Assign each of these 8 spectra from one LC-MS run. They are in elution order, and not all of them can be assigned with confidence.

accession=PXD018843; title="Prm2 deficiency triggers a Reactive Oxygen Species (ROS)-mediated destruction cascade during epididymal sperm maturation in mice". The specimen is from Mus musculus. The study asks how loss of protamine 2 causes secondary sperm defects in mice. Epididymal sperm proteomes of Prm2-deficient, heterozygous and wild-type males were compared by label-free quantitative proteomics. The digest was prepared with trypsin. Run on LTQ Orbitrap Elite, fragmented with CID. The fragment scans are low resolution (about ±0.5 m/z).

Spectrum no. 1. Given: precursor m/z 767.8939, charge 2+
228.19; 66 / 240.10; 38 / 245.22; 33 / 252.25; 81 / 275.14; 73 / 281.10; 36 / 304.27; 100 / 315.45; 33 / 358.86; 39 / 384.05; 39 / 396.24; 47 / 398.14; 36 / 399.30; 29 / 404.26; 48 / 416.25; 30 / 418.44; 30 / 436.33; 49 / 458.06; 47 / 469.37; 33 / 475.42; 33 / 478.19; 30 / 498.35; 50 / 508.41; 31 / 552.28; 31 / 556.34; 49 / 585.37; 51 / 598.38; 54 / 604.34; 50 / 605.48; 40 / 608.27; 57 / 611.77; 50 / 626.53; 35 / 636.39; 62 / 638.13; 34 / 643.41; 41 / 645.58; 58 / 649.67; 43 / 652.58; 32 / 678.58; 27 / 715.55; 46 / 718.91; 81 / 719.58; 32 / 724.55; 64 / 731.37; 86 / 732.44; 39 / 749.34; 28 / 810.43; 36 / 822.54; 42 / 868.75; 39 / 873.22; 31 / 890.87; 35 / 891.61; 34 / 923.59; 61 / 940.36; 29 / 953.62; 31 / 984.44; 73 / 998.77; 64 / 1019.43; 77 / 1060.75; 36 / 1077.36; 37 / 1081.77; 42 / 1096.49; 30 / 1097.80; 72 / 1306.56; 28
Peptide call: NLSENSVSVEAEKK selected as M+1, probability 45%; or another sequence or form, probability 55%
Fragment assignments:
275.14  y(2) +KK
404.26  y(3) +E
475.42  y(4) +A
604.34  y(5) +E
1306.56  y(12)
228.19  b(2) +NL
416.25  a(4)

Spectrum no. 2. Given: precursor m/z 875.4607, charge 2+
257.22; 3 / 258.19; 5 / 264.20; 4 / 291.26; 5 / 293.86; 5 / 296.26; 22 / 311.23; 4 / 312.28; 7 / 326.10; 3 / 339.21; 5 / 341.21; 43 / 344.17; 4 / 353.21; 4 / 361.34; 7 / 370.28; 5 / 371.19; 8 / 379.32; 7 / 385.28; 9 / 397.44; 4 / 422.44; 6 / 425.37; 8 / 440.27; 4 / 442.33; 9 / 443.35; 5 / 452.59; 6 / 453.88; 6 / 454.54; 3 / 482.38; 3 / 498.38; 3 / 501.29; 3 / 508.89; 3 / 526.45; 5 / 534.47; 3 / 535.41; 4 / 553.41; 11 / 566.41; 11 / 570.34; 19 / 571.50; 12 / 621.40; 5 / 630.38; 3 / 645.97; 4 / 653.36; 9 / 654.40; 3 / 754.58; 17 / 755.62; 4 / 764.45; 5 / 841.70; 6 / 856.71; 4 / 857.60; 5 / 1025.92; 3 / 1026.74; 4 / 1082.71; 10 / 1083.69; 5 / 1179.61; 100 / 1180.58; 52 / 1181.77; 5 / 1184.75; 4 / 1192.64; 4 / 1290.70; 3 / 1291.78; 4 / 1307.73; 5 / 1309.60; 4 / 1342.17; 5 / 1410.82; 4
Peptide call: VTIQQPGPSSTSPQPPK selected as M+1, probability 70%; or VTIQ[+0.9840]QPGPSSTSPQPPK, probability 20%; or another sequence or form, probability 10%
Source protein: Axonemal dynein light intermediate polypeptide 1 (Dnali1, Q8BVN8) | Location: 33-49
Fragment assignments, taking the likeliest candidate:
341.21  y(3) +PPK
566.41  y(5) +PQ
653.36  y(6) +S
754.58  y(7) +T
841.70  y(8) +S
1082.71  y(11) +GPS
1179.61  y(12) +P
1307.73  y(13) +Q
442.33  b(4)
570.34  b(5) +Q
1290.70  y(13)-NH3
296.26  b(3)-H2O
425.37  b(4)-NH3
553.41  b(5)-NH3
755.62  y(7) iso1
1083.69  y(11) iso1
1180.58  y(12) iso1

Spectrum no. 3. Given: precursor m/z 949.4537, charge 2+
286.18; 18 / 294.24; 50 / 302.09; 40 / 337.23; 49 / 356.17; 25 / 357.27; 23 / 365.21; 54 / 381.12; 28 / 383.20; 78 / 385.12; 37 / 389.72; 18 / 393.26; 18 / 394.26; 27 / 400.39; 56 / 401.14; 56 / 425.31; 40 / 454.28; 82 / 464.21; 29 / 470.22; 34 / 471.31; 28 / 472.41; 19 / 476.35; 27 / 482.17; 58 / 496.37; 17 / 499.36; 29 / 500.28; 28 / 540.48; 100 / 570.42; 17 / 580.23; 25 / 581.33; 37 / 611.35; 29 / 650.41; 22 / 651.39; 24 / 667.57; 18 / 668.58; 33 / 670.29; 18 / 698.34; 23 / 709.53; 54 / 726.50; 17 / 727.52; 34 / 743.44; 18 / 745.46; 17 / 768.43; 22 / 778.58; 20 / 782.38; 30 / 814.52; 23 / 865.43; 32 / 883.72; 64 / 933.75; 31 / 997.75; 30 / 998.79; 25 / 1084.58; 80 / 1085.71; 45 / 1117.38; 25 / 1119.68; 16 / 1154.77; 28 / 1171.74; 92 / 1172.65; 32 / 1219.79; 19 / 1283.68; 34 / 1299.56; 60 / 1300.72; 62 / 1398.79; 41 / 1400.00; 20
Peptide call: VN[+0.9840]GEVVQSSNTNQM[+15.9949]VFK, probability 95%
Bond coverage: 12 of 16 | Source protein: Oxaloacetate tautomerase Fahd2a, mitochondrial (Fahd2a, Q3TC72) | Location: 238-254 | Residues whose order the peaks leave open: V1-E4, F16-K17
Fragment assignments:
294.24  y(2) +FK
393.26  y(3) +V
540.48  y(4) +M[+15.9949]
668.58  y(5) +Q
782.38  y(6) +N
883.72  y(7) +T
997.75  y(8) +N
499.36  y(8) 2+
1084.58  y(9) +S
1171.74  y(10) +S
1299.56  y(11) +Q
1398.79  y(12) +V
401.14  b(4)
727.52  b(7) +VVQ
814.52  b(8) +S
651.39  y(5)-NH3
383.20  b(4)-H2O
581.33  b(6)-H2O
709.53  b(7)-H2O
650.41  y(5)-H2O or y(11) 2+
1085.71  y(9) iso1
1172.65  y(10) iso1

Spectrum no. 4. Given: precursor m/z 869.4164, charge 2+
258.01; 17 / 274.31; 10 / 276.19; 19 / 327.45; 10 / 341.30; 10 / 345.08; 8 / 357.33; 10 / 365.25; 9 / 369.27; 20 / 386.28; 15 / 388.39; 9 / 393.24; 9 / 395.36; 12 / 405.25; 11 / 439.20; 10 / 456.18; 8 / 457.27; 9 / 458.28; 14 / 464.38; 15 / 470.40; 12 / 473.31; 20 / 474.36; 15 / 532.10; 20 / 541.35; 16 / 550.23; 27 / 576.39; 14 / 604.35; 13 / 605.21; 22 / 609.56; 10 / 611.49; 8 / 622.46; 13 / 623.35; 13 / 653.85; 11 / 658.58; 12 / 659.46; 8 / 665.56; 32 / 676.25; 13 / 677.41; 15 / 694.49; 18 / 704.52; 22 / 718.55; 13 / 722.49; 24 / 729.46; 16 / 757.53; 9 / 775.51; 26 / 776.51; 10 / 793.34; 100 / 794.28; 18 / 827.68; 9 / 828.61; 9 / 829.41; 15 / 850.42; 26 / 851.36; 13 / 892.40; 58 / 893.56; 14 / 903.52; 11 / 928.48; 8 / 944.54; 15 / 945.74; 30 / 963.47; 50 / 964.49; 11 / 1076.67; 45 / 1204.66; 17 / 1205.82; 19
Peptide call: FQQ[+0.9840]EQLAVQDEM[+15.9949]VR, probability 65%; or FQ[+0.9840]QEQLAVQDEM[+15.9949]VR, probability 15%; or another sequence or form, probability 20%
Too few site-determining ions to place the modification firmly.
Fragment assignments, taking the likeliest candidate:
274.31  y(2) +VR
550.23  y(4) +EM[+15.9949]
665.56  y(5) +D
793.34  y(6) +Q
892.40  y(7) +V
963.47  y(8) +A
1076.67  y(9) +L
1204.66  y(10) +Q
276.19  b(2) +FQ
405.25  b(3) +Q[+0.9840]
775.51  b(6) +EQL
945.74  b(8) +AV
757.53  b(6)-H2O
829.41  b(7)-NH3
928.48  b(8)-NH3
776.51  b(6) iso1
794.28  y(6) iso1
893.56  y(7) iso1
964.49  y(8) iso1

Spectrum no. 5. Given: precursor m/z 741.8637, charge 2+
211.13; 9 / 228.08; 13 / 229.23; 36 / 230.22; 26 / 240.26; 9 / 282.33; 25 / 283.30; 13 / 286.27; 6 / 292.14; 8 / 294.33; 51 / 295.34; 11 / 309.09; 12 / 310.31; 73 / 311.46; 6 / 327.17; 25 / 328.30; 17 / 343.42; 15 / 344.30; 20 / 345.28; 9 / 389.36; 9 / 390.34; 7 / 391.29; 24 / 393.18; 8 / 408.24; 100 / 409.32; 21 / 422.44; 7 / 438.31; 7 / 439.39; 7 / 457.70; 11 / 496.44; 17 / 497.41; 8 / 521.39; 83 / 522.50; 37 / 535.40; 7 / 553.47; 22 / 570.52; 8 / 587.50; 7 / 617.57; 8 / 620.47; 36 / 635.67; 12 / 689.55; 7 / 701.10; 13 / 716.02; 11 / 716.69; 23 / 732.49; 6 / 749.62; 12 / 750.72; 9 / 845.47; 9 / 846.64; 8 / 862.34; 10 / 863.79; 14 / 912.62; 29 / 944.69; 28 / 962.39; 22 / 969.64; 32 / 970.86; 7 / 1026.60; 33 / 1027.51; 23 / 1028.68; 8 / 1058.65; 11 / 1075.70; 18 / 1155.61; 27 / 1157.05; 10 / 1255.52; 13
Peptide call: Q[+0.9840]VVEGGYEVLNM[+15.9949]K, probability 75%; or another sequence or form, probability 25%
Fragment assignments:
294.33  y(2) +M[+15.9949]K
408.24  y(3) +N
521.39  y(4) +L
620.47  y(5) +V
749.62  y(6) +E
912.62  y(7) +Y
969.64  y(8) +G
1026.60  y(9) +G
1155.61  y(10) +E
229.23  b(2) +Q[+0.9840]V
328.30  b(3) +V
1075.70  b(10)
391.29  y(3)-NH3
732.49  y(6)-NH3
211.13  b(2)-H2O
310.31  b(3)-H2O
496.44  b(5)-H2O
845.47  b(8)-H2O
1058.65  b(10)-NH3
409.32  y(3) iso1
522.50  y(4) iso1
1027.51  y(9) iso1

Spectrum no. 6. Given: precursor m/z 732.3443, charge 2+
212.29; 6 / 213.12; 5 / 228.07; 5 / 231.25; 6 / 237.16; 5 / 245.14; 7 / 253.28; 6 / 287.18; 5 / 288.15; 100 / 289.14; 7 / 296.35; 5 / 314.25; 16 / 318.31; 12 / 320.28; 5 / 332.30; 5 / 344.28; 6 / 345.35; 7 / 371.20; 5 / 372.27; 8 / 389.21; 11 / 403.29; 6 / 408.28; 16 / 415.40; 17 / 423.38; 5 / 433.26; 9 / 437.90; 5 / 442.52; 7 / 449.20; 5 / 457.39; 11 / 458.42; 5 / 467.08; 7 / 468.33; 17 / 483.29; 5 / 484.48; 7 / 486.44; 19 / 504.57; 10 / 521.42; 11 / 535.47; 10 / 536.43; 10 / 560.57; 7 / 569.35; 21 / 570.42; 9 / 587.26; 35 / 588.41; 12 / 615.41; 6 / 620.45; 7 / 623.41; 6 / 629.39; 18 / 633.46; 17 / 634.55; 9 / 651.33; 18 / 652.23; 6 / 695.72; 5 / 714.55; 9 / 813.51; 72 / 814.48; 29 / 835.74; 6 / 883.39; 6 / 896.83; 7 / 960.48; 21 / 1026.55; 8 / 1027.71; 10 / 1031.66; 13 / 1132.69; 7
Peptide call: PSFTAM[+15.9949]PSPEDLR, probability 99%
Bond coverage: 7 of 12 | Source protein: Protein MENT (Ment, Q569E4) | Location: 197-209 | Residues whose order the peaks leave open: P1-F3, P7-S8, P9-E10, L12-R13
Fragment assignments:
288.15  y(2) +LR
403.29  y(3) +D
629.39  y(5) +PE
813.51  y(7) +PS
960.48  y(8) +M[+15.9949]
1031.66  y(9) +A
1132.69  y(10) +T
332.30  b(3) +PSF
433.26  b(4) +T
651.33  b(6) +AM[+15.9949]
314.25  b(3)-H2O
415.40  b(4)-H2O
623.41  a(6)
652.23  b(6) iso1
814.48  y(7) iso1

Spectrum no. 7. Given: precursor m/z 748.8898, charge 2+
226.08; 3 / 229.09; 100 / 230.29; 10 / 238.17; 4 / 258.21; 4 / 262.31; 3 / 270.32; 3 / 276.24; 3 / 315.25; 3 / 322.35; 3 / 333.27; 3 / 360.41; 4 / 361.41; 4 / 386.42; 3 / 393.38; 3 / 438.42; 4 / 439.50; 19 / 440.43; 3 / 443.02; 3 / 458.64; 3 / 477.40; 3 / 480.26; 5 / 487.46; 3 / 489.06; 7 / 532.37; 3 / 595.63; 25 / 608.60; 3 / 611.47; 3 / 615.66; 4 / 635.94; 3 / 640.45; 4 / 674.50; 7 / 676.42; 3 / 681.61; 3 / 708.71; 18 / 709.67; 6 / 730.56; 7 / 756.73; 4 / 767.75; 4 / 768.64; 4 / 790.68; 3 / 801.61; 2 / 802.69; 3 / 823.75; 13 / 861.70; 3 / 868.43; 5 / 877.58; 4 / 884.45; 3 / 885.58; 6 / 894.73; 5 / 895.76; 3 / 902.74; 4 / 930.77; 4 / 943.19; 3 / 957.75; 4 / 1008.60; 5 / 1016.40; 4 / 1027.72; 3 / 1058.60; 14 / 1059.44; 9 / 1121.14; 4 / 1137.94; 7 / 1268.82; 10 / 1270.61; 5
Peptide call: SSGQENADLRPLPL, probability 99%
Bond coverage: 7 of 13 | Source protein: sn-1-specific diacylglycerol lipase ABHD11 (Abhd11, Q8K4F5) | Location: 34-47 | Termini: one end was not made by the enzyme | Residues whose order the peaks leave open: S1-Q4, E5-N6, P11-L12, P13-L14
Fragment assignments:
229.09  y(2) +PL
439.50  y(4) +PL
595.63  y(5) +R
708.71  y(6) +L
823.75  y(7) +D
894.73  y(8) +A
360.41  b(4)
674.50  b(7) +ENA
902.74  b(9) +DL
1058.60  b(10) +R
1268.82  b(12) +PL
885.58  b(9)-NH3
440.43  y(4) iso1
709.67  y(6) iso1
895.76  y(8) iso1
1059.44  b(10) iso1

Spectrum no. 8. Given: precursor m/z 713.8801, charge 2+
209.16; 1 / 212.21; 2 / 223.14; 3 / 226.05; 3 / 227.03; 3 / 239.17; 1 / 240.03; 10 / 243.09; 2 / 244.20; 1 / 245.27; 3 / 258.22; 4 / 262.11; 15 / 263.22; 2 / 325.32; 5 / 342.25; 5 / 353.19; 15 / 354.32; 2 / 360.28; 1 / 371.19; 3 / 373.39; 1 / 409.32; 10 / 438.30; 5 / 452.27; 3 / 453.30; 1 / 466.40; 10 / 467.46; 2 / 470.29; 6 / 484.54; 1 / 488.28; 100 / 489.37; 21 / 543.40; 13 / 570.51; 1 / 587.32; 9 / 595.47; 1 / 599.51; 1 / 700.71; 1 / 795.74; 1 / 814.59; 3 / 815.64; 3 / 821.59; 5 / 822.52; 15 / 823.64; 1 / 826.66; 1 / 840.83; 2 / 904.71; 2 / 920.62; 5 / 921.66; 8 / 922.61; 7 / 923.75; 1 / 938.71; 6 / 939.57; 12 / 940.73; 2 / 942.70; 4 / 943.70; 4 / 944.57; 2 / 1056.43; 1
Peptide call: EQLIQ[+0.9840]NLVPEDK, probability 65%; or EQLIQN[+0.9840]LVPEDK, probability 30%
Too few site-determining ions to place the modification firmly.
Source protein: L-lactate dehydrogenase C chain (Ldhc, P00342) | Location: 6-17
Fragment assignments, taking the likeliest candidate:
262.11  y(2) +DK
488.28  y(4) +PE
587.32  y(5) +V
814.59  y(7) +NL
258.22  b(2) +EQ
371.19  b(3) +L
939.57  b(8)
245.27  y(2)-NH3
470.29  y(4)-H2O
240.03  b(2)-H2O
353.19  b(3)-H2O
466.40  b(4)-H2O
822.52  b(7)-H2O
921.66  b(8)-H2O
467.46  b(4)-H2O iso1
489.37  y(4) iso1
823.64  b(7)-H2O iso1
940.73  b(8) iso1